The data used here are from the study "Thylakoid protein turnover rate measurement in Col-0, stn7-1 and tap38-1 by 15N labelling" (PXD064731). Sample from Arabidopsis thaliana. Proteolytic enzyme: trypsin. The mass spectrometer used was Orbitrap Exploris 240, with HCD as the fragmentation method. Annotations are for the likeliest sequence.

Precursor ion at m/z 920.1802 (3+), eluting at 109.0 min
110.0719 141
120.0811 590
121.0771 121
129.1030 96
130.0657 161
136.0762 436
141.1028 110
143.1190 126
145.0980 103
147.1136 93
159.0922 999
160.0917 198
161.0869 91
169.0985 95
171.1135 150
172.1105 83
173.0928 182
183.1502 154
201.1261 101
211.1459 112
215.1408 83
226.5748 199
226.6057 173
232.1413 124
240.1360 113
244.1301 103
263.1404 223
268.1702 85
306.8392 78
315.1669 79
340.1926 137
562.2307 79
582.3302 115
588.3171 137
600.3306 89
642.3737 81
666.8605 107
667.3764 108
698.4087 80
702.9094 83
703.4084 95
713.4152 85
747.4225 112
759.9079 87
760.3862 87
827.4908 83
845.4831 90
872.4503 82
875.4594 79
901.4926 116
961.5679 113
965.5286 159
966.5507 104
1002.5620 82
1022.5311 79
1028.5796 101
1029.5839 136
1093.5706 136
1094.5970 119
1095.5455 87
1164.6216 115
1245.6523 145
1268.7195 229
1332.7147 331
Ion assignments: 159.0922 [W immonium], 120.0811 [F immonium], 1332.7147 [y14], 1268.7195 [y14-CH4SO], 173.0928 [b2], 965.5286 [y9], 1029.5839 [y11-CH4SO], 232.1413 [y2], 582.3302 [b7-H2O], 1164.6216 [y12], 240.1360 [internal-PAA], 747.4225 [y7], 666.8605 [y14(2+)], 145.0980 [a2], 244.1301 [b3], 600.3306 [b7], 759.9079 [y15(2+)], 713.4152 [b8], 315.1669 [b4]
First choice: TAAATALLLSDVIWPAAGAFAAM[Oxidation]ALLGR
Confidence: 90%
PTMs: oxidation on M23 | Monoisotopic mass: 2757.4888 Da | Precursor mass error: +10.9 ppm | Explained intensity: 42% | Stretches of unproven order: T1-A2, T5-L7, L9-I13, P15-A16, A17-A19, F20-A21, A22-L26, G27-R28